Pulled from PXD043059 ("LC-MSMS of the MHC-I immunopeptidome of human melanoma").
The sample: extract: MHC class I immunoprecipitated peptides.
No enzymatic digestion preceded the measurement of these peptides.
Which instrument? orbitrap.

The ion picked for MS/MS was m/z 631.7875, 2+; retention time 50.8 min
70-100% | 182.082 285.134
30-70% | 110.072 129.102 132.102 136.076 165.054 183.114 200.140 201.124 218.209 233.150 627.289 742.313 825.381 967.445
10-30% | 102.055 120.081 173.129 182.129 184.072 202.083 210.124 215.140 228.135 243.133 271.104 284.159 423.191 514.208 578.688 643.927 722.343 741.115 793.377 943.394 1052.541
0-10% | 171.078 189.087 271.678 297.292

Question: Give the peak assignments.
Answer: 110.072 = imm. H, 120.081 = imm. F, 132.102 = y1, 215.140 = y2-H2O, 233.150 = y2, 285.134 = b2, 514.208 = b4, 627.289 = b5, 742.313 = b6, 943.394 = b8

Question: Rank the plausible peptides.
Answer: FHNDIDSNSTI
Confidence: 0.99

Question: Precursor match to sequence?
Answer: Since the calculated m/z is 631.7860, the error works out to +2.3 ppm.

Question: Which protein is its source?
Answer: Far upstream element-binding protein 3 (FUBP3, Q96I24), residues 154 to 164.